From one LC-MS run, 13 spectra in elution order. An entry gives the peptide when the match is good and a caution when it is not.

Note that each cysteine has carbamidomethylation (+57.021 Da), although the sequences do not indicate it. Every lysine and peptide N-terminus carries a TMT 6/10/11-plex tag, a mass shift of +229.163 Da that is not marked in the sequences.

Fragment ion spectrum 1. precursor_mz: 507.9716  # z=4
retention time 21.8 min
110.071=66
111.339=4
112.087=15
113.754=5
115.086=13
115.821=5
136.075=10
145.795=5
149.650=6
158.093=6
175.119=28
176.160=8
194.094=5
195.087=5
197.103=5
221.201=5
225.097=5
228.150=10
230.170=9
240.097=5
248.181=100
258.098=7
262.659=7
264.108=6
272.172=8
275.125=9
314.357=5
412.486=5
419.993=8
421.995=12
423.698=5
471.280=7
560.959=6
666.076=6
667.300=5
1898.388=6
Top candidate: no confident match
Observed mass: 2027.857 Da

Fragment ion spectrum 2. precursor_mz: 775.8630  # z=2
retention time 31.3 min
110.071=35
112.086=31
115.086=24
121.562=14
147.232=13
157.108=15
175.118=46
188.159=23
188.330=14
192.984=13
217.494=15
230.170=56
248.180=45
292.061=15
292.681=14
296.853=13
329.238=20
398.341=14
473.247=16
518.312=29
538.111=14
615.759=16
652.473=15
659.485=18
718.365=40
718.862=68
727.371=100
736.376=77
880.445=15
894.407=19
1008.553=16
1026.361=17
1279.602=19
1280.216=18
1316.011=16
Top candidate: unidentified
Observed mass: 1549.711 Da

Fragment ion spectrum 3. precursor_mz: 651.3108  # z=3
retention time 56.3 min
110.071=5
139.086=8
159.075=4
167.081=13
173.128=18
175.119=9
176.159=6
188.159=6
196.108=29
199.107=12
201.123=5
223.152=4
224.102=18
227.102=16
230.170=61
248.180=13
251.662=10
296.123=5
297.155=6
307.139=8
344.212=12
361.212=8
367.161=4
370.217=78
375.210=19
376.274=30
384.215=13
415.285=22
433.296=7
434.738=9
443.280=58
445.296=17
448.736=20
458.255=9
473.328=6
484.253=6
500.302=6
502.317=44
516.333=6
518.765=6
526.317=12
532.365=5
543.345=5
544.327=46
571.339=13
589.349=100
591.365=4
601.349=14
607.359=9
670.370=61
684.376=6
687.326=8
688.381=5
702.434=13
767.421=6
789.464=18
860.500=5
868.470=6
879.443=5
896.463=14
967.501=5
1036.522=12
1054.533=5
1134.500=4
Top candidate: GGVTGS[Phospho]PEASISGS[Phospho]K (prob. 99%)
Elemental formula: C70[13C]8H134N18[15N]2O33P2
Bonds covered: 6 of 14
Protein: Neuroblast differentiation-associated protein AHNAK (AHNAK, Q09666)
Observed mass: 1950.911 Da
What each peak is:
int(TG)	159.075
int(VT-CO)	173.128
int(PE-CO)	199.107
int(VT)	201.123
y2-H3PO4++	223.152
int(PE)	227.102
whole tag	230.170
y3-H3PO4++	251.662
b2	344.212
y1	376.274
a3	415.285
b3	443.280
y2-H3PO4	445.296
y3-H3PO4	502.317
a4	516.333
b4-H2O	526.317
b4	544.327
y4-H3PO4	589.349
b5	601.349
b6-H3PO4	670.370
y4	687.326
y5-H3PO4	702.434
b7-H3PO4	767.421
y6-H3PO4	789.464
y7-H3PO4	860.500
b8-H3PO4	896.463
b9-H3PO4	967.501
b10-H3PO4	1054.533
b10-H2O	1134.500

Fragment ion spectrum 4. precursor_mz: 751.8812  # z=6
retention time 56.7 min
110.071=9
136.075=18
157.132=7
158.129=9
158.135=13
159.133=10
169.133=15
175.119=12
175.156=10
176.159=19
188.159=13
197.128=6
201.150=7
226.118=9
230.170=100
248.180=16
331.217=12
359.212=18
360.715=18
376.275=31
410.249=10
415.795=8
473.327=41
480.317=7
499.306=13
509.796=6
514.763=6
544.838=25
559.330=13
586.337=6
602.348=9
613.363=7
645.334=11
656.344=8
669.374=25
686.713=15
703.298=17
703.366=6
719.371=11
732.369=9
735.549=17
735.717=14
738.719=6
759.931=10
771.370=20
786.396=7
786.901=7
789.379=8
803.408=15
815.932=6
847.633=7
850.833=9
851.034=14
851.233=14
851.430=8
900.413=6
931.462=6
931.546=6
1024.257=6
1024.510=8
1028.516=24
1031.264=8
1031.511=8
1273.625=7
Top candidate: none found
Observed mass: 4505.244 Da

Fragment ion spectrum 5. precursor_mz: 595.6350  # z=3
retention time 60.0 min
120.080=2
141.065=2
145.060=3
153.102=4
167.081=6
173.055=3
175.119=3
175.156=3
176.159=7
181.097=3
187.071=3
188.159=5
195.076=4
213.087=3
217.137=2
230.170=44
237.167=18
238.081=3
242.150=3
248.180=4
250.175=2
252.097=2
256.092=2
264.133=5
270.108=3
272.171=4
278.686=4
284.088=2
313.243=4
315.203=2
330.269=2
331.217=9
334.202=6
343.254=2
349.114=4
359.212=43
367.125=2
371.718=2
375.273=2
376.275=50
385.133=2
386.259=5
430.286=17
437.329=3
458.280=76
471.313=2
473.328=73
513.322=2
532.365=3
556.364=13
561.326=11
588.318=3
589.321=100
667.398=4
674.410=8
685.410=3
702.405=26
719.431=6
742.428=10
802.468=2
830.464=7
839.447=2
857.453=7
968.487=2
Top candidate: no confident match
Observed mass: 1783.883 Da

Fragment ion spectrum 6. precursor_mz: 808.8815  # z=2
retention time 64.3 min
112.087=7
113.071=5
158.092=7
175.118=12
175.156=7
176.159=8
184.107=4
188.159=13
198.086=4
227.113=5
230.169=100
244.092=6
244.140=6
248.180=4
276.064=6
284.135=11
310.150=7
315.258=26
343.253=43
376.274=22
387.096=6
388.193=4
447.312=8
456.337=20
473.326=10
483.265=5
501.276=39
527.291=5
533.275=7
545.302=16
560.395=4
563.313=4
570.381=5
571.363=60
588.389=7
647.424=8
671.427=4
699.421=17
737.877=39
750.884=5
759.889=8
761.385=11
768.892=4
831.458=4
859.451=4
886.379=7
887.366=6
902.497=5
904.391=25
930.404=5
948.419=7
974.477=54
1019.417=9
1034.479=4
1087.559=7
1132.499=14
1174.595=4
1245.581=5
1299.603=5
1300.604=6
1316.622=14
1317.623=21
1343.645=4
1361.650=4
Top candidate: LLDQCDLSTS[Phospho]R (prob. 85%); or LLDQCDLST[Phospho]SR (prob. 10%)
Localization is not certain.
Elemental formula: C60[13C]4H111N17[15N]O26PS
Bonds covered: 9 of 10
Protein: BTB/POZ domain-containing protein KCTD3 (KCTD3, Q9Y597)
Observed mass: 1615.748 Da
What each peak is (best match):
immonium R-NH3	112.087
y1-NH3	158.092
y1	175.118
whole tag	230.169
y2-H3PO4	244.140
a1	315.258
b1	343.253
b2	456.337
y5-H3PO4	545.302
b3	571.363
a4	671.427
b4	699.421
parent-H3PO4++	759.889
a5	831.458
b5	859.451
y8-H3PO4	948.419
b6	974.477
b7	1087.559
b8	1174.595

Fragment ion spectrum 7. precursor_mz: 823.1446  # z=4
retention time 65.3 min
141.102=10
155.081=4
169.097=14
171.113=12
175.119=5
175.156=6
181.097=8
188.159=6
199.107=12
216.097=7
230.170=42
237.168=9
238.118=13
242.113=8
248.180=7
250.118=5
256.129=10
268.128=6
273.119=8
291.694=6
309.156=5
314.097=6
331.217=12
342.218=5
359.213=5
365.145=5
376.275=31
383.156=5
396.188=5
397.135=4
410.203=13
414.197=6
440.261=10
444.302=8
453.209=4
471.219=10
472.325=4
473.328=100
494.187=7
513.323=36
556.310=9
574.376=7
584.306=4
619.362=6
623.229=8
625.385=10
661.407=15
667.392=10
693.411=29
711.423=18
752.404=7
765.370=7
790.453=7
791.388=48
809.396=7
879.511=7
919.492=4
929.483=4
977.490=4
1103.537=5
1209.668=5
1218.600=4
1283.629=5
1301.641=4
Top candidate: TLS[Phospho]PTPASATAPTSQGIPTS[Phospho]DEESTPK (prob. 45%); or TLS[Phospho]PTPASATAPTS[Phospho]QGIPTSDEESTPK (prob. 20%); or TLS[Phospho]PTPASATAPT[Phospho]SQGIPTSDEESTPK (prob. 15%); or TLS[Phospho]PTPASATAPTSQGIPT[Phospho]SDEESTPK (prob. 5%)
Localization is not certain.
Protein: Inner centromere protein (INCENP, Q9NQS7)
Observed mass: 3288.549 Da
What each peak is (best match):
int(PA-CO)	141.102
int(PA)	169.097
int(GI)	171.113
int(PT-H2O)	181.097
int(PT)	199.107
int(SQ)	216.097
whole tag	230.170
y2++	237.168
int(PAS-H2O)	238.118
int(PAS)	256.129
int(SQG)	273.119
b1	331.217
y1	376.275
int(PTSQ)	414.197
b2	444.302
int(PTSQG)	471.219
y2	473.328
b3-H3PO4	513.323
y3	574.376
int(PTSQGI)	584.306
y4	661.407
b5-H3PO4	711.423
y5	790.453
b5-H2O	791.388
b5	809.396
b7-H3PO4	879.511
y6	919.492
b7	977.490
y8-H3PO4	1103.537
b11-H3PO4	1209.668
b10-H2O	1218.600
y10-H3PO4	1301.641

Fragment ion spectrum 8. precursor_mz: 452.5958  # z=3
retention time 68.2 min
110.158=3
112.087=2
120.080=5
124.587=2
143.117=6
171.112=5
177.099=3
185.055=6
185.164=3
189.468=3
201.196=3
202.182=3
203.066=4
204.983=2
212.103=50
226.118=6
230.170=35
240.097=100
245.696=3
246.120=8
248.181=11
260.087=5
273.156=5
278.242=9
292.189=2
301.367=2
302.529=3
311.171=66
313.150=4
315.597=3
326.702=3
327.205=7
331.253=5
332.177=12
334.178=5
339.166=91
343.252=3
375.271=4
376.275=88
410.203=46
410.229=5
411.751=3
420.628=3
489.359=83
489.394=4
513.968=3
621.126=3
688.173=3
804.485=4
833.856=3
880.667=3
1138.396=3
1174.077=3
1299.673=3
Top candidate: unidentified
Observed mass: 1354.766 Da

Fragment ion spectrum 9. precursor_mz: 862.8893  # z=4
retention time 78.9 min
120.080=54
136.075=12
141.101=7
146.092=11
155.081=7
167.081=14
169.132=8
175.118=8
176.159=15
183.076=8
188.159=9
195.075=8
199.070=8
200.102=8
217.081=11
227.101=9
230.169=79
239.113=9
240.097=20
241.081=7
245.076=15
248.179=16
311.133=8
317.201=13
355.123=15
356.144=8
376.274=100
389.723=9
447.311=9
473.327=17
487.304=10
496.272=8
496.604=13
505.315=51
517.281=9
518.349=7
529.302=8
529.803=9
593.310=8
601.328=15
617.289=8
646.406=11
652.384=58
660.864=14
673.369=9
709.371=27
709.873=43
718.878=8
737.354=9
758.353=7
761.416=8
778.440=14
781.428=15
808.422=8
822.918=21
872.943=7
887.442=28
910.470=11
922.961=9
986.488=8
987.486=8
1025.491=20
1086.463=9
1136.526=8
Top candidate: SFGTRPLS[Phospho]SGFS[Phospho]PEEAQQQDEEFEK (prob. 80%); or SFGTRPLSS[Phospho]GFS[Phospho]PEEAQQQDEEFEK (prob. 10%); or anything else (prob. 10%)
Localization is not certain.
Protein: 182 kDa tankyrase-1-binding protein (TNKS1BP1, Q9C0C2)
Observed mass: 3447.528 Da
What each peak is (best match):
immonium F	120.080
whole tag	230.169
b1	317.201
int(PEE)	356.144
y1	376.274
b5++	389.723
y2-H2O	487.304
y2	505.315
b8-H3PO4++	529.302
b8-H3PO4++ M+1	529.803
b10-H3PO4++	601.328
y3	652.384
b12-H3PO4++	758.353
b5-NH3	761.416
b5	778.440
y4	781.428
y5	910.470
y6	1025.491
y7-NH3	1136.526

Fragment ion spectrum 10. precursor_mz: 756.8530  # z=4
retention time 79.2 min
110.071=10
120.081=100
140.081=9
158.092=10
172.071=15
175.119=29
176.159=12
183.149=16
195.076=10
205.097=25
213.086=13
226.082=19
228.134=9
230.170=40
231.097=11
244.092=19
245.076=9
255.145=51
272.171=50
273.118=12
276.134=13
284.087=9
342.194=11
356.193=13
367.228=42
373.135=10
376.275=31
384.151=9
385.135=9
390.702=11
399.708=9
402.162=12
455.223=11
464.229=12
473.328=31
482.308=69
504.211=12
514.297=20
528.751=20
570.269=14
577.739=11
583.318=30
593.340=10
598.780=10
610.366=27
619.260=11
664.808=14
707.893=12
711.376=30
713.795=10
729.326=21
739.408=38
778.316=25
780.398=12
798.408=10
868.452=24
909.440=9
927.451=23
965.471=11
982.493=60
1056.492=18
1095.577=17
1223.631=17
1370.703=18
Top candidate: HFS[Phospho]QSEETGNEVFGALNEEQPLPR (prob. 90%); or HFSQS[Phospho]EETGNEVFGALNEEQPLPR (prob. 10%)
Localization is not certain.
Elemental formula: C125[13C]4H196N34[15N]O47P
Bonds covered: 15 of 23
Protein: Ral GTPase-activating protein subunit alpha-1 (RALGAPA1, Q6GYQ0)
Observed mass: 3023.383 Da
What each peak is (best match):
immonium H	110.071
immonium F	120.081
y1-NH3	158.092
int(GN)	172.071
y1	175.119
int(FG)	205.097
int(ET-H2O)	213.086
int(NE-H2O)	226.082
int(LN)	228.134
whole tag	230.170
int(ET)	231.097
int(NE)	244.092
y2-NH3	255.145
y2	272.171
int(TGN)	273.118
int(FGA)	276.134
b4-H3PO4++	356.193
b1	367.228
int(NEE)	373.135
b5-H3PO4++	399.708
int(ETGN)	402.162
b6-H3PO4++	464.229
y4	482.308
b6-H2O++	504.211
b2	514.297
b7-H3PO4++	528.751
b7++	577.739
b3-H3PO4	583.318
y5-NH3	593.340
y5	610.366
b8-H2O++	619.260
b10-H3PO4++	664.808
b4-H3PO4	711.376
b10++	713.795
b11-H3PO4++	729.326
y6	739.408
b11++	778.316
b5-H3PO4	798.408
y7	868.452
b6-H3PO4	927.451
y8-NH3	965.471
y8	982.493
b7-H3PO4	1056.492
y9	1095.577
y11	1223.631
y12	1370.703

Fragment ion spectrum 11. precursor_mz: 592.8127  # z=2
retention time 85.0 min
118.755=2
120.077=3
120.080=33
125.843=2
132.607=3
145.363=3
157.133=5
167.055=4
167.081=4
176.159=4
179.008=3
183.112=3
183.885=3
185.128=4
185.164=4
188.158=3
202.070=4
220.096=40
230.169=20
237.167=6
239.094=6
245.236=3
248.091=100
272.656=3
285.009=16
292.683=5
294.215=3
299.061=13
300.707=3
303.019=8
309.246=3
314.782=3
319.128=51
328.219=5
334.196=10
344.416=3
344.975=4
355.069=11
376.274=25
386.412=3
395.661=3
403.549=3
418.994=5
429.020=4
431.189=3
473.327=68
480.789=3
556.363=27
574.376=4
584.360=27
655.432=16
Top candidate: no peptide assigned
Observed mass: 1183.611 Da

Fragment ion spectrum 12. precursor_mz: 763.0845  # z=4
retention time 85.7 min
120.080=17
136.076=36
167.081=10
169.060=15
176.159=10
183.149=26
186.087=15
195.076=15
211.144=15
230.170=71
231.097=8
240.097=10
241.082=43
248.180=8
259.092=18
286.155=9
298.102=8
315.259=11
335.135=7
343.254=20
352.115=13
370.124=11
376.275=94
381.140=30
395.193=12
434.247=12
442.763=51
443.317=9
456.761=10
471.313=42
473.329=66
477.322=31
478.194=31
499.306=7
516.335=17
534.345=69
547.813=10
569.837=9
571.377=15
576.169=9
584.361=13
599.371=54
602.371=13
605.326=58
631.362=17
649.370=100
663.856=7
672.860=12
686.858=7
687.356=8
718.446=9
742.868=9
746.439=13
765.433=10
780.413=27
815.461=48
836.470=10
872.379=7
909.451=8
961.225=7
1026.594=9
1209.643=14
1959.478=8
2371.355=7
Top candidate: no peptide assigned
Observed mass: 3048.309 Da

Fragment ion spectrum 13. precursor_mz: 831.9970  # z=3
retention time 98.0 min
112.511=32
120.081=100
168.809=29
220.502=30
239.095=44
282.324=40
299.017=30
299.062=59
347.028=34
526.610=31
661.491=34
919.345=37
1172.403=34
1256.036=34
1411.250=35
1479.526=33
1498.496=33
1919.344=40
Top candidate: unidentified
Observed mass: 2492.969 Da

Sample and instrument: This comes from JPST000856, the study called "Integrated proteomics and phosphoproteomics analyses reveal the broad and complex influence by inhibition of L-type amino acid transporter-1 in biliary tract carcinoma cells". Derived from Homo sapiens. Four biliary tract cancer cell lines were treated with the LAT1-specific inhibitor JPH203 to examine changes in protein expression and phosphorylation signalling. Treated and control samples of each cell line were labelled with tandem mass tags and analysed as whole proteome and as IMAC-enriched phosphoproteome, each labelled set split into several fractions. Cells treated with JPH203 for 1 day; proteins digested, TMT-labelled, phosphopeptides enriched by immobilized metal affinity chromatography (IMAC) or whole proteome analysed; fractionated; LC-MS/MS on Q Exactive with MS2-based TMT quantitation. The sample: strain: KKU-213; material: biliary tract cancer cells; extract: IMAC phosphopeptide enrichment. Digestion was done with trypsin. Acquired on Q Exactive.